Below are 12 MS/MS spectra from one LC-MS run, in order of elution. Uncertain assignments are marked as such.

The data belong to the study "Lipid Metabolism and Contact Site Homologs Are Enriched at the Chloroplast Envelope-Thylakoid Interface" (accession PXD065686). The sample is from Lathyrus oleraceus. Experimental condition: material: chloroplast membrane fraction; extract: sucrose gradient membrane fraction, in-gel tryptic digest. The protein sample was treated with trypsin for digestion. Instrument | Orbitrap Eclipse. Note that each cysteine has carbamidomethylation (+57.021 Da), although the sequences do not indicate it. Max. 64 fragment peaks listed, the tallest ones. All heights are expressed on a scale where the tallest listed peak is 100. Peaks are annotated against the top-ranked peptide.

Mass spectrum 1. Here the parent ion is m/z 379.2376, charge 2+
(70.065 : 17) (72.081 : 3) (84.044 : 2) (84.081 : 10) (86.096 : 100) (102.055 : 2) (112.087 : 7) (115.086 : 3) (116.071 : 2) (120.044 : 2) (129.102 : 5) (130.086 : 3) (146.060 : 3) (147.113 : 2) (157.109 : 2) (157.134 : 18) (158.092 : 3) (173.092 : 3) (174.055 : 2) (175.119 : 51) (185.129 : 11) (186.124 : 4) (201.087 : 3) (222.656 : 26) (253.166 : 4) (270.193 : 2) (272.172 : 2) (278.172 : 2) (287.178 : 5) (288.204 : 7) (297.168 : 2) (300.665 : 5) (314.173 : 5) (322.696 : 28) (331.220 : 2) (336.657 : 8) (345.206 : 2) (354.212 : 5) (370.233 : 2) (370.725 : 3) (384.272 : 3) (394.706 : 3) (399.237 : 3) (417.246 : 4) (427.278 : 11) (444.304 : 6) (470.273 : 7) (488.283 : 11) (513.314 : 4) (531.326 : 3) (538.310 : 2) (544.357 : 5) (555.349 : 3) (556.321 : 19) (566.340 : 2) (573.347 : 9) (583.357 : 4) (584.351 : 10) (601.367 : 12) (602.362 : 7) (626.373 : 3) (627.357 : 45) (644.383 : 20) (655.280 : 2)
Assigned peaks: y1 +R = 175.119, y2 +I = 288.204, b5 = 399.237, b6 +A = 470.273, b7 +I = 583.357, y1-H2O = 157.109, y1-NH3 = 158.092, y2-H2O = 270.193, b3-H2O = 253.166, prec-H2O²⁺ = 370.233, prec-NH3²⁺ = 370.725, imm. K-NH3 = 84.081, imm. L/I = 86.096, imm. R-NH3 = 112.087
Top hit: KAAAGAIR (0.50); or anything else (0.50)

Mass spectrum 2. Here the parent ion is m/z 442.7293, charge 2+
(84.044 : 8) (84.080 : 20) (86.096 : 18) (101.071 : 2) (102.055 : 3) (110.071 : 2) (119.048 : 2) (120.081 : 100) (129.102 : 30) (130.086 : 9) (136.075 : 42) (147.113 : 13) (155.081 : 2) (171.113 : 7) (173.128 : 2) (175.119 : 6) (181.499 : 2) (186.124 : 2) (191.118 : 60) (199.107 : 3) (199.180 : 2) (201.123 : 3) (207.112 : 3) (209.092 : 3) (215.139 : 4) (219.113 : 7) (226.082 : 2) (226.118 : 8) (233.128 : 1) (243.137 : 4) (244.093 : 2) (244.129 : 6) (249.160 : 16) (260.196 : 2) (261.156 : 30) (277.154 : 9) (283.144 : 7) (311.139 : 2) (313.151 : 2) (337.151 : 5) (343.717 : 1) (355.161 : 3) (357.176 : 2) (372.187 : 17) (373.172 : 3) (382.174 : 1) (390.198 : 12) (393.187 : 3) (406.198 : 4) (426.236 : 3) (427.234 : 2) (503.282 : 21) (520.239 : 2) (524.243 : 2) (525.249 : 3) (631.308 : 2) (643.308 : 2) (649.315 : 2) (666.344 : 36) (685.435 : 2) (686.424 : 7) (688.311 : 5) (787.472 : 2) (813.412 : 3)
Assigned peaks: y1 +K = 147.113, y2 +N = 261.156, y3 +E = 390.198, y4 +L = 503.282, y5 +Y = 666.344, y6 +F = 813.412, b2 +AF = 219.113, b3 +Y = 382.174, y1-H2O = 129.102, y1-NH3 = 130.086, y2-NH3 = 244.129, y3-H2O = 372.187, y3-NH3 = 373.172, y4-H2O²⁺ = 243.137, y5-NH3 = 649.315, a2 = 191.118, internal EN-H2O = 226.082, internal EN = 244.093, internal YL-CO = 249.160, internal YL = 277.154, internal FY-CO = 283.144, internal FY = 311.139, internal LEN = 357.176, internal YLE = 406.198, internal YLEN = 520.239, imm. E-H2O = 84.044, imm. K-NH3 = 84.080, imm. L/I = 86.096, imm. E = 102.055, imm. F = 120.081, imm. Y = 136.075
Top hit: AFYLENK (0.99)

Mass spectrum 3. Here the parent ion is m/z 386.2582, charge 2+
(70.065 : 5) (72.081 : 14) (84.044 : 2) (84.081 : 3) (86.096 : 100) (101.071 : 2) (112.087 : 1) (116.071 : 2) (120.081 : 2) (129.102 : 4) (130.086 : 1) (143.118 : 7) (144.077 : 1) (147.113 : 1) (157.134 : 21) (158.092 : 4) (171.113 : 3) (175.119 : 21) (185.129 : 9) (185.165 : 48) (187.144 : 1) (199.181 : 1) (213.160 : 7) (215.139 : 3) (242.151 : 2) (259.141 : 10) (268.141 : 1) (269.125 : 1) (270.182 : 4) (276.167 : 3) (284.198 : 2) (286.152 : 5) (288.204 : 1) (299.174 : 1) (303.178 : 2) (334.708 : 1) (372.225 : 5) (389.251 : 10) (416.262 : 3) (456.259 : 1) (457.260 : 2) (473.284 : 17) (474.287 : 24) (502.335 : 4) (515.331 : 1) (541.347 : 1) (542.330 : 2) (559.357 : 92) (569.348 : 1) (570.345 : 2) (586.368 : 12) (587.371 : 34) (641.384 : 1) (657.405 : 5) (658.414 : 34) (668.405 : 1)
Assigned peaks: y1 +R = 175.119, y2 +T = 276.167, y3 +I = 389.251, y4 +I = 502.335, y5 +G = 559.357, b2 +LV = 213.160, b3 +G = 270.182, y1-NH3 = 158.092, y2-NH3 = 259.141, y3-NH3 = 372.225, y5-H2O = 541.347, y5-NH3 = 542.330, a2 = 185.165, internal GI-CO = 143.118, internal GI = 171.113, internal IT-CO = 187.144, internal IT = 215.139, internal GII = 284.198, imm. V = 72.081, imm. L/I = 86.096, imm. R-NH3 = 112.087
Top hit: LVGIITR (0.80); or LVGLITR (0.15)
Probable second peptide in the scan: LALGLQR, charge 2, m/z 385.75; its peaks: b2 = 185.129, y2 = 303.178, y3 = 416.262, y4 = 473.284, y5 = 586.368, y6 = 657.405

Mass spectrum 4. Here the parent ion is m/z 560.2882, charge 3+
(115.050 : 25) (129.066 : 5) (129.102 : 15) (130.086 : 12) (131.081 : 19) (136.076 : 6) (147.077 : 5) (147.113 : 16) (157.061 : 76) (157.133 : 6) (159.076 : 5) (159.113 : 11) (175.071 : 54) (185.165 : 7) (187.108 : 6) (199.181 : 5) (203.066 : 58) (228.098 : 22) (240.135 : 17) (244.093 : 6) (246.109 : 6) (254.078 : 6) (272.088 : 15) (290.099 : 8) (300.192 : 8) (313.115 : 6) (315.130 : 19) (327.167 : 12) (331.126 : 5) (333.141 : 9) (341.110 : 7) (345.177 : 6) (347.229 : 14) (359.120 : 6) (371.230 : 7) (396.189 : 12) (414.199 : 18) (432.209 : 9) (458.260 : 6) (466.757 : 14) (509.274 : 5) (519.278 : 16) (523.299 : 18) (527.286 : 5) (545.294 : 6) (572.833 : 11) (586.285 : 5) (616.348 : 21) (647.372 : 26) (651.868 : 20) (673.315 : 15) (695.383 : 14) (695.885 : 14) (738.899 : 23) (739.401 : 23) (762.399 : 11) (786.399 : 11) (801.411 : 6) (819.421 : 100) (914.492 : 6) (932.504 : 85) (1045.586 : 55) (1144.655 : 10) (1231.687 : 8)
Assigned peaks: y1 +K = 147.113, y3 +SI = 347.229, y5 +GD = 519.278, y6 +K = 647.372, y7 +D = 762.399, y8 +G = 819.421, y9 +I = 932.504, y9²⁺ = 466.757, y10 +I = 1045.586, y10²⁺ = 523.299, y11 +V = 1144.655, y11²⁺ = 572.833, y12 +S = 1231.687, y12²⁺ = 616.348, y13²⁺ +A = 651.868, y14²⁺ +S = 695.383, y15²⁺ +S = 738.899, b2 +SD = 203.066, b3 +S = 290.099, y1-H2O = 129.102, y1-NH3 = 130.086, y8-H2O = 801.411, y9-H2O = 914.492, b3-H2O = 272.088, b4-H2O = 359.120, a2 = 175.071, internal SA-CO = 131.081, internal SA = 159.076, internal SV-CO = 159.113, internal SV = 187.108, internal SSA-H2O = 228.098, internal SSA = 246.109, internal SVI = 300.192, internal SSAS = 333.141, internal SASV = 345.177, internal ASVI = 371.230, y14²⁺ M+1 = 695.885, y15²⁺ M+1 = 739.401
Top hit: SDSSASVIIGDKGDSIK (0.99)

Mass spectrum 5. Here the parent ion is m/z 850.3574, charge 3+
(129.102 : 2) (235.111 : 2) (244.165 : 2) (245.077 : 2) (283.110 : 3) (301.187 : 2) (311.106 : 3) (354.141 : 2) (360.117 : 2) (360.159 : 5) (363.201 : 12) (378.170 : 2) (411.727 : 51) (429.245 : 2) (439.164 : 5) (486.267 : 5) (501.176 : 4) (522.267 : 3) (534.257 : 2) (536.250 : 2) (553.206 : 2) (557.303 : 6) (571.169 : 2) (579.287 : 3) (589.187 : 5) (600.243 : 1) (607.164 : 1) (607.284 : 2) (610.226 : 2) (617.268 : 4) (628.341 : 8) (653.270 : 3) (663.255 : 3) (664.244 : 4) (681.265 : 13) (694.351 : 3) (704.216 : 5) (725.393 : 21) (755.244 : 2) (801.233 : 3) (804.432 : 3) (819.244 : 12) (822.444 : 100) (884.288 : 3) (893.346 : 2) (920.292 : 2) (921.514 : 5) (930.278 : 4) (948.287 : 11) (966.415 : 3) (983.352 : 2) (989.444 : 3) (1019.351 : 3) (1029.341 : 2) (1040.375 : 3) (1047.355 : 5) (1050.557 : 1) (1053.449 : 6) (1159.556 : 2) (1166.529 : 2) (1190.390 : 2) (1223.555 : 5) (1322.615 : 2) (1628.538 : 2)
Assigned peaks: y2 +PK = 244.165, y3 +G = 301.187, y5 +GA = 429.245, y6 +G = 486.267, y7 +A = 557.303, y8 +A = 628.341, y9 +P = 725.393, y9²⁺ = 363.201, y10 +P = 822.444, y10²⁺ = 411.727, y11 +V = 921.514, y12 +E = 1050.557, b2 +M(ox)Y = 311.106, b3 +Q = 439.164, b5 +GG = 553.206, b6 +G = 610.226, b7 +A = 681.265, b9 +PD = 893.346, b10 +M(ox) = 1040.375, b16 = 1628.538, y1-H2O = 129.102, b7-CH4SO = 617.268, b7-H2O = 663.255, b7-NH3 = 664.244, a2 = 283.110, a7 = 653.270, internal DE = 245.077, internal PDM(ox)GGD = 589.187
Top hit: M(ox)YQGGGAPDM(ox)GGDDDEVPPAAGGAGPK (0.99)

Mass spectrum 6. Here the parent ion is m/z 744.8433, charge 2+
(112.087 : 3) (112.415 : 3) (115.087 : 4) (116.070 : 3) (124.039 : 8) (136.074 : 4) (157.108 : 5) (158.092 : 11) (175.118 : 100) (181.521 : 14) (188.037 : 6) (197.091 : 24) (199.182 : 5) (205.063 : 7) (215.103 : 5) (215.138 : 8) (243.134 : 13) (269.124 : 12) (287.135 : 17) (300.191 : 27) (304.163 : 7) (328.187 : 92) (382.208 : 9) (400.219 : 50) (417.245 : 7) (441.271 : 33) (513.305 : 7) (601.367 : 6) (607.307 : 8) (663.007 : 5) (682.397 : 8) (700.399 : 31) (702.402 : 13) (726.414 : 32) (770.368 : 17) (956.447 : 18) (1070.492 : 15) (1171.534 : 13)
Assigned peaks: y1 +R = 175.118, y5 = 607.307, y6 +Y = 770.368, y7 +W = 956.447, y8 +N = 1070.492, y9 +T = 1171.534, b2 +GM(ox) = 205.063, y1-H2O = 157.108, y1-NH3 = 158.092, imm. R-NH3 = 112.087, imm. Y = 136.074
Top hit: GM(ox)LTNWYTTETR (0.98)

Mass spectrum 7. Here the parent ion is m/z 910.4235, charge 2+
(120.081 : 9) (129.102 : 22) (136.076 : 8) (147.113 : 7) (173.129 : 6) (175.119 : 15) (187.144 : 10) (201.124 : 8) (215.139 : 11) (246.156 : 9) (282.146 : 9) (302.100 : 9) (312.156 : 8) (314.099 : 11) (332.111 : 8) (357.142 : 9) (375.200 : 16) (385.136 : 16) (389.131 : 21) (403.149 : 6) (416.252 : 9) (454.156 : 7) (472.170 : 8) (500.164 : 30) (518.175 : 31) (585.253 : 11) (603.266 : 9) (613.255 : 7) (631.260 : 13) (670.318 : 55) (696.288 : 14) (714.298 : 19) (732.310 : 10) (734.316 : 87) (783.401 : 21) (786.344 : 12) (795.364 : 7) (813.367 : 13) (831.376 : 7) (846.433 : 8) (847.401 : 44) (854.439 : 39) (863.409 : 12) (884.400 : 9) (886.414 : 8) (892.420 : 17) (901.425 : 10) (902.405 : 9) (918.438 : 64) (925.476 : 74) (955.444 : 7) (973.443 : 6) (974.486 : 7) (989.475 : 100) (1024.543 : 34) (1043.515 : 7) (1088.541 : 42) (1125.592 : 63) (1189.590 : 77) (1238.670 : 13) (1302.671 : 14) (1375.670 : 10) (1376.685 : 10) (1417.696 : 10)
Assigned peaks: y1 +R = 175.119, y2 +A = 246.156, y3 +E = 375.200, y6 +PM(ox)D = 734.316, y7 +L = 847.401, y8 +A = 918.438, y9 +A = 989.475, y10 +V = 1088.541, y11 +T = 1189.590, y12 +I = 1302.671, y13 +D = 1417.696, b3 +ESD = 332.111, b4 +A = 403.149, b5 +D = 518.175, b6 +I = 631.260, b7 +T = 732.310, b8 +V = 831.376, b9 +A = 902.405, b10 +A = 973.443, y6-CH4SO = 670.318, y7-CH4SO = 783.401, y8-CH4SO = 854.439, y9-CH4SO = 925.476, y10-CH4SO = 1024.543, y11-CH4SO = 1125.592, y12-CH4SO = 1238.670, b3-H2O = 314.099, b4-H2O = 385.136, b5-H2O = 500.164, b6-H2O = 613.255, b7-H2O = 714.298, b8-H2O = 813.367, b9-H2O = 884.400, b10-H2O = 955.444, a6 = 603.266, prec-H2O²⁺ = 901.425, internal TV-CO = 173.129, internal IT-CO = 187.144, internal TV = 201.124, internal IT = 215.139, internal DAD = 302.100, internal SDAD = 389.131
Top hit: ESDADITVAALPM(ox)DEAR (0.99)

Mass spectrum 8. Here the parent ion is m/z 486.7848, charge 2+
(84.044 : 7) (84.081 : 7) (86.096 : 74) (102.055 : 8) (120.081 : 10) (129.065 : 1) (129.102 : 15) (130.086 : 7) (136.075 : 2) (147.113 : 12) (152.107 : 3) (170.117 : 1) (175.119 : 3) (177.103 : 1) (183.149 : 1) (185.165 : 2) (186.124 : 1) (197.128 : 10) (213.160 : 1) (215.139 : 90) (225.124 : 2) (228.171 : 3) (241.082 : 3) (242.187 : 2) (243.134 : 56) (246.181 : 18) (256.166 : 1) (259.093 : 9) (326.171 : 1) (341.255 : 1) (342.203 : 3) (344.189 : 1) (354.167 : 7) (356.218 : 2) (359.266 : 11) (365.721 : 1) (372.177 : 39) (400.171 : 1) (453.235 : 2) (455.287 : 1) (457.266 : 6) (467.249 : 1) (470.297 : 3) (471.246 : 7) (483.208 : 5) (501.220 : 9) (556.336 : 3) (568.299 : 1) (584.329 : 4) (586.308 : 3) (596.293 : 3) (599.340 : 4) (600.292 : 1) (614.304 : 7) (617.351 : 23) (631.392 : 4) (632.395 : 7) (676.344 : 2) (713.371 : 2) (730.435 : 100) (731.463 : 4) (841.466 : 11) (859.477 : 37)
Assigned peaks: y1 +K = 147.113, y2 +V = 246.181, y3 +I = 359.266, y5 +EE = 617.351, y6 +L = 730.435, y6²⁺ = 365.721, y7 +E = 859.477, b2 +LE = 243.134, b3 +L = 356.218, b5 +EE = 614.304, y1-H2O = 129.102, y1-NH3 = 130.086, y2-H2O = 228.171, y3-H2O = 341.255, y4-H2O = 470.297, y5-H2O = 599.340, y7-H2O = 841.466, b2-H2O = 225.124, b4-H2O = 467.249, b5-H2O = 596.293, a2 = 215.139, a5 = 586.308, internal IV-CO = 185.165, internal IV = 213.160, internal EE-H2O = 241.082, internal EE = 259.093, internal EIV = 342.203, internal ELE-H2O = 354.167, internal ELE = 372.177, internal EEIV = 471.246, internal ELEE = 501.220, imm. E-H2O = 84.044, imm. K-NH3 = 84.081, imm. L/I = 86.096, imm. E = 102.055
Top hit: LELEEIVK (0.99)

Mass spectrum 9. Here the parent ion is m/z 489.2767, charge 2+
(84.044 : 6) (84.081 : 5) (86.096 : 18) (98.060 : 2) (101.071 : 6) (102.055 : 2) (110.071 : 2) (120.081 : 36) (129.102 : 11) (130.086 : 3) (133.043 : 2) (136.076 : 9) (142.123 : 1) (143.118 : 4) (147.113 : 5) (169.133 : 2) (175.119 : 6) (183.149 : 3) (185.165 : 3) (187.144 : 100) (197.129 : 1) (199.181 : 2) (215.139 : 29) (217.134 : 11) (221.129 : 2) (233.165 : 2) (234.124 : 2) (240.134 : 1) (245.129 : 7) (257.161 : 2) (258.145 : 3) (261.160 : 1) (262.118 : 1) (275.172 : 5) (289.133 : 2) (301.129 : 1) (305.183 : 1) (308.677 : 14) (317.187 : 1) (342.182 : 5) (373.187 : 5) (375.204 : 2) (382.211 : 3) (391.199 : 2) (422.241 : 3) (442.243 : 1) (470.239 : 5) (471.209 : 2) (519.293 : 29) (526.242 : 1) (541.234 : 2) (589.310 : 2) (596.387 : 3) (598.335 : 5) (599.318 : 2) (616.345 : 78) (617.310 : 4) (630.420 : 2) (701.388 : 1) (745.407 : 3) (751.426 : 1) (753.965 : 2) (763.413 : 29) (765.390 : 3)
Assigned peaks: y1 +K = 147.113, y2 +Q = 275.172, y3 +F = 422.241, y4 +P = 519.293, y5 +P = 616.345, y5²⁺ = 308.677, y6 +F = 763.413, y6²⁺ = 382.211, b2 +TL = 215.139, y1-H2O = 129.102, y1-NH3 = 130.086, y2-H2O = 257.161, y2-NH3 = 258.145, y5-NH3 = 599.318, b2-H2O = 197.129, a2 = 187.144, internal FP-CO = 217.134, internal LF-CO = 233.165, internal FP = 245.129, internal LF = 261.160, internal FPP = 342.182, internal PFQ = 373.187, internal PPFQ = 470.239, imm. Q-NH3 = 84.044, imm. K-NH3 = 84.081, imm. L/I = 86.096, imm. Q = 101.071, imm. F = 120.081
Top hit: TLFPPFQK (0.99)

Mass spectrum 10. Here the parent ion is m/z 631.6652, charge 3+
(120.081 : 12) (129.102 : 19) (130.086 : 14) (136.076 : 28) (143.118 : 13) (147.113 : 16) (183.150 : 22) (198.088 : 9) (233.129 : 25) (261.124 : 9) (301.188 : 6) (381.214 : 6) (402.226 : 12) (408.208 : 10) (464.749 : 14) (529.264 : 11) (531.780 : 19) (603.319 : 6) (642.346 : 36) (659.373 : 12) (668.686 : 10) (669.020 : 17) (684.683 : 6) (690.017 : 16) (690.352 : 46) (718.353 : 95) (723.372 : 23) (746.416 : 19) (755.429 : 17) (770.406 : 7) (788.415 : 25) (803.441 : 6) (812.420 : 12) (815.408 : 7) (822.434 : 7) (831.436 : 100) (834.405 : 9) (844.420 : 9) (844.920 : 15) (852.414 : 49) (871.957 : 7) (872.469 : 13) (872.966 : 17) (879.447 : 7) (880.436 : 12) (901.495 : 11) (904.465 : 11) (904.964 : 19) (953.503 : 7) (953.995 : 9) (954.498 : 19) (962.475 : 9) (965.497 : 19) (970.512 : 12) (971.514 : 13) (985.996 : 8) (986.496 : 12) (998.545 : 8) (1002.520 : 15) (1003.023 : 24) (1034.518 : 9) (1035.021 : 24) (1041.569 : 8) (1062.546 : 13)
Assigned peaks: y1 +K = 147.113, y6 = 723.372, y7 +E = 852.414, y8 +I = 965.497, y9 +P = 1062.546, y9²⁺ = 531.780, b5 = 603.319, b6 +D = 718.353, b7 +L = 831.436, b8²⁺ +P = 464.749, b9 +I = 1041.569, y1-H2O = 129.102, y1-NH3 = 130.086, y6-CH4SO = 659.373, y7-CH4SO = 788.415, y7-H2O = 834.405, y8-CH4SO = 901.495, a7 = 803.441, imm. F = 120.081
Top hit: AFRVEDLPIESQM(ox)LTK (0.90)

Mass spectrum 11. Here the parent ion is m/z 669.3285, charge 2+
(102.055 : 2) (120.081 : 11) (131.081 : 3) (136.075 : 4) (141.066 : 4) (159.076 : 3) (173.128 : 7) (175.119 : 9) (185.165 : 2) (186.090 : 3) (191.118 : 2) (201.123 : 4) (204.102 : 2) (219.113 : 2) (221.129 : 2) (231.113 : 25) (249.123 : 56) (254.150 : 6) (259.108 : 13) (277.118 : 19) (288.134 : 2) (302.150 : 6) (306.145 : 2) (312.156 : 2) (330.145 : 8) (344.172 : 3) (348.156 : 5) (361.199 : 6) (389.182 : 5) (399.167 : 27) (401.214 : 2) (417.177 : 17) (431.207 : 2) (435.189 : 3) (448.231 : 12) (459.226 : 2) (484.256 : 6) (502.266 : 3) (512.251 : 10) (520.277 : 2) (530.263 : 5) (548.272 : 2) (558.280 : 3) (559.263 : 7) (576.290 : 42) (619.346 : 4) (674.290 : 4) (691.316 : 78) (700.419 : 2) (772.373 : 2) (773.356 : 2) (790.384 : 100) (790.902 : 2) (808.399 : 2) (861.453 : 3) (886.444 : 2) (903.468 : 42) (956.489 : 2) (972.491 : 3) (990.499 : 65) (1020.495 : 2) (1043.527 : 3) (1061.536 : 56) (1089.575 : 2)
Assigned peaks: y1 +R = 175.119, y2 +W = 361.199, y3 +S = 448.231, y4 +Q = 576.290, y5 +D = 691.316, y6 +V = 790.384, y7 +L = 903.468, y8 +S = 990.499, y9 +A = 1061.536, b2 +EF = 277.118, b3 +A = 348.156, b4 +S = 435.189, b5 +L = 548.272, y2-NH3 = 344.172, y3-NH3 = 431.207, y4-H2O = 558.280, y4-NH3 = 559.263, y5-NH3 = 674.290, y6-H2O = 772.373, y6-NH3 = 773.356, y7-NH3 = 886.444, y8-H2O = 972.491, y9-H2O = 1043.527, b2-H2O = 259.108, b3-H2O = 330.145, b4-H2O = 417.177, b5-H2O = 530.263, a1 = 102.055, a2 = 249.123, a5 = 520.277, internal AS-CO = 131.081, internal AS-H2O = 141.066, internal AS = 159.076, internal SL-CO = 173.128, internal FA-CO = 191.118, internal SL = 201.123, internal FA = 219.113, internal FAS-H2O = 288.134, internal FAS = 306.145, imm. F = 120.081
Top hit: EFASLVDQSWR (0.99)

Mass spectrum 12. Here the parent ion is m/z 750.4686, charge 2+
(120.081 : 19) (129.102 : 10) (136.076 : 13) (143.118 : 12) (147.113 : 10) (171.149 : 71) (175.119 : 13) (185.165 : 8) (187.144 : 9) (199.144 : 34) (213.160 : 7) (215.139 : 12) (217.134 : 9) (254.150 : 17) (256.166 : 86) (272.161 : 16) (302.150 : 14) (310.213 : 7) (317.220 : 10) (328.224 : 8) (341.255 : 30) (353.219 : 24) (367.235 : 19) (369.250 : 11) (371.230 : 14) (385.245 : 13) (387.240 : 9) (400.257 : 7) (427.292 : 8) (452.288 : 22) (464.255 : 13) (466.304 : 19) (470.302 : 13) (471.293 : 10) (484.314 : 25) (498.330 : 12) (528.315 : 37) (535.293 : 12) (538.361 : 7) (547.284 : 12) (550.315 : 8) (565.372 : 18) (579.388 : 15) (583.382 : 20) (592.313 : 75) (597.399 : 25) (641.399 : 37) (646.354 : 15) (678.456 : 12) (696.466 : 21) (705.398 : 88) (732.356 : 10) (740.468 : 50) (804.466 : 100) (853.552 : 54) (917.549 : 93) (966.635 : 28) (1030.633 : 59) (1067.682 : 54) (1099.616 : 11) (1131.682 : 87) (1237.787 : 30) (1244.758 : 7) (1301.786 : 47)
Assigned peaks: y1 +K = 147.113, y3 +GI = 317.220, y4 +M(ox) = 464.255, y5 +A = 535.293, y6 +G = 592.313, y7 +I = 705.398, y8 +V = 804.466, y9 +L = 917.549, y10 +L = 1030.633, y11 +T = 1131.682, y12 +I = 1244.758, y13 +G = 1301.786, b2 +VV = 199.144, b3 +G = 256.166, b4 +I = 369.250, b5 +T = 470.302, b6 +L = 583.382, b7 +L = 696.466, y1-H2O = 129.102, y4-CH4SO = 400.257, y5-CH4SO = 471.293, y6-CH4SO = 528.315, y7-CH4SO = 641.399, y8-CH4SO = 740.468, y9-CH4SO = 853.552, y10-CH4SO = 966.635, y11-CH4SO = 1067.682, y13-CH4SO = 1237.787, b5-H2O = 452.288, b6-H2O = 565.372, b7-H2O = 678.456, a2 = 171.149, a4 = 341.255, internal LV-CO = 185.165, internal IT-CO = 187.144, internal LV = 213.160, internal IT = 215.139, internal GIT-H2O = 254.150, internal GIT = 272.161, internal ITL-H2O = 310.213, internal ITL = 328.224, internal VGIT = 371.230, internal GITL = 385.245, internal TLLV = 427.292
Top hit: VVGITLLVIGAM(ox)GIK (0.90); or VVGLTLLVIGAM(ox)GIK (0.05)